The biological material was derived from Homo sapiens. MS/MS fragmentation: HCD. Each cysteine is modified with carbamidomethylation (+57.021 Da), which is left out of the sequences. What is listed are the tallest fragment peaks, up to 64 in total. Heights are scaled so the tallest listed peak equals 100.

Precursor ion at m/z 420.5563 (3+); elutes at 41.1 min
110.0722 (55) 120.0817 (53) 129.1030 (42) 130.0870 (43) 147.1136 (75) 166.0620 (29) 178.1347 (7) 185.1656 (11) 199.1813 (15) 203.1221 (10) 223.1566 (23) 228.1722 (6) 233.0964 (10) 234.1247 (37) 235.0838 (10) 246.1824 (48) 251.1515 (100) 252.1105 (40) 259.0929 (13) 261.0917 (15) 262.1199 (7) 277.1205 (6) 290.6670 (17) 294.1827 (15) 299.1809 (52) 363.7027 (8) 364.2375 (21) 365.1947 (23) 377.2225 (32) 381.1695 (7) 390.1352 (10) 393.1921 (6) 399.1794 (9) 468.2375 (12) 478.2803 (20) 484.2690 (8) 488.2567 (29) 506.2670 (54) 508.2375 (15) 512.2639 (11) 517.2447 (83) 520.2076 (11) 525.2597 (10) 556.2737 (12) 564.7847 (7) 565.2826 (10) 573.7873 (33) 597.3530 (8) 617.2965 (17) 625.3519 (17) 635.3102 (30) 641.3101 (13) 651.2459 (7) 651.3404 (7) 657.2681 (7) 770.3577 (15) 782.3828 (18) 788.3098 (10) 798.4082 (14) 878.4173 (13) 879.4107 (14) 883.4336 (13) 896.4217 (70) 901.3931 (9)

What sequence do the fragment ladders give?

Neutral precursor mass: 1258.647 Da, from m/z 420.5563 at charge 3+.

The y series is read from the C-terminus and starts from water plus a proton (19.018):
y1 147.1136: +128.0958 = K
y2 246.1824: +99.0688 = V
y3 377.2225: +131.0401 = M
y4 506.2670: +129.0445 = E
y5 635.3102: +129.0432 = E
y6 782.3828: +147.0726 = F
y7 896.4217: +114.0389 = N
MH+ - last y ion: 363.23 = unidentified residues

b-ion series, N-terminus onward, starting at 1.007 (a proton):
b 364.2375: +363.2302 = unidentified residues
b 478.2803: +114.0428 = N
b 625.3519: +147.0716 = F
b 883.4336: +258.0817 = a gap consistent with E + E
Delta mass, final b ion to full peptide (MH+ minus water): 358.21 = unidentified residues

Partial sequence: (363.2302 Da)NFEEMVK.

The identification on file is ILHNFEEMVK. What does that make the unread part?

363.2302 = ILH (calculated 363.227)
Calculated mass 1258.638 Da; observed 1258.647 Da.

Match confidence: 99%
Matched peaks:
m/z 251.1515: int. LH
m/z 517.2447: y8(2+)
m/z 147.1136: y1
m/z 896.4217: y7
m/z 110.0722: Imm-H
m/z 506.2670: y4
m/z 120.0817: Imm-F
m/z 246.1824: y2
m/z 130.0870: y1-17
m/z 129.1030: y1-18
m/z 252.1105: int. HN
m/z 234.1247: int. NF-28
m/z 573.7873: y9(2+)
m/z 377.2225: y3
m/z 635.3102: y5
m/z 488.2567: y4-18
m/z 365.1947: int. LHN
m/z 223.1566: int. LH-28
m/z 364.2375: b3
m/z 478.2803: b4
m/z 782.3828: y6
m/z 625.3519: b5
m/z 617.2965: y5-18
m/z 508.2375: y8-18(2+)
m/z 261.0917: int. EM
m/z 199.1813: a2
m/z 883.4336: b7
m/z 878.4173: y7-18
m/z 259.0929: int. EE
m/z 520.2076: int. NFEE
m/z 512.2639: int. LHNF
m/z 390.1352: int. EEM
m/z 233.0964: int. EM-28
m/z 399.1794: int. HNF
m/z 597.3530: a5
m/z 262.1199: int. NF
m/z 564.7847: y9-18(2+)
m/z 228.1722: y2-18
m/z 277.1205: int. FE